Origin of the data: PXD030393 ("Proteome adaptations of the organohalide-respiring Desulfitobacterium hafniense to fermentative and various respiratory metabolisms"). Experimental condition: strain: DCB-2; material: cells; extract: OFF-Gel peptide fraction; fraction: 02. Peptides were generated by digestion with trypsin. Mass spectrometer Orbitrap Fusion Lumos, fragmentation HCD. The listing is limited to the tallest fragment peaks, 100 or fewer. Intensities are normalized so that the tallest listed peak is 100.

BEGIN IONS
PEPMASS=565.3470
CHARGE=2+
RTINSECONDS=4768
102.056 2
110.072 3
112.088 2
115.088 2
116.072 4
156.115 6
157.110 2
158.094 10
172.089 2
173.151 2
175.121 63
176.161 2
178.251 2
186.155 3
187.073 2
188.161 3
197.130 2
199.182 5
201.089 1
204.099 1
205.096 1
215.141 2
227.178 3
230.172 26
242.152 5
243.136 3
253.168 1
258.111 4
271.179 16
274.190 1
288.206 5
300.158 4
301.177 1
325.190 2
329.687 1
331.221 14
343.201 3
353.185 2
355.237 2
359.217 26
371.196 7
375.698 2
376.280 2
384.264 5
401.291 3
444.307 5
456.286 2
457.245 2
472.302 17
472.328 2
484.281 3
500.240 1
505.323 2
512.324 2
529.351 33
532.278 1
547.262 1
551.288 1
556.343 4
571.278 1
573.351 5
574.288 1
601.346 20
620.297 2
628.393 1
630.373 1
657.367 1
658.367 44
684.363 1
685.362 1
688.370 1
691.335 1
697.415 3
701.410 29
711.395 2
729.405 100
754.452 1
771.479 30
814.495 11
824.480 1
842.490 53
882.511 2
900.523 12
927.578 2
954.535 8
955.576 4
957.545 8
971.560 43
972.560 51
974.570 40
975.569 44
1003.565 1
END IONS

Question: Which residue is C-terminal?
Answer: Arginine, symbol R.

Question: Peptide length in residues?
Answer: Peptide length = 8 residues.

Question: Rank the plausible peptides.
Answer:
  (tmt)-ELEGALIR (confidence 99%)

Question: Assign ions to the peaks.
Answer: immonium E = 102.056, immonium R-NH3 = 112.088, y1-H2O = 157.110, y1-NH3 = 158.094, y1 = 175.121, int(EG) = 187.073, int(LI-CO) = 199.182, int(LE-CO) = 215.141, int(LI) = 227.178, whole tag = 230.172, int(GAL) = 242.152, int(LE) = 243.136, int(EGA) = 258.111, y2-NH3 = 271.179, y2 = 288.206, int(LEG) = 300.158, a1 = 331.221, int(GALI) = 355.237, b1 = 359.217, int(LEGA) = 371.196, y3-NH3 = 384.264, y3 = 401.291, a2 = 444.307, b2 = 472.302, y4 = 472.328, y5-NH3 = 512.324, y5 = 529.351, parent-H2O++ = 556.343, a3 = 573.351, b3 = 601.346, a4 = 630.373, b4 = 658.367, a5 = 701.410, b5-H2O = 711.395, b5 = 729.405, y7-NH3 = 754.452, y7 = 771.479, a6 = 814.495, b6-H2O = 824.480, b6 = 842.490, a7 = 927.578, b7 = 955.576

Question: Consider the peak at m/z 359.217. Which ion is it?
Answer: m/z: 359.217 | Ion: b1 | Description: the first residue (E), charge 1+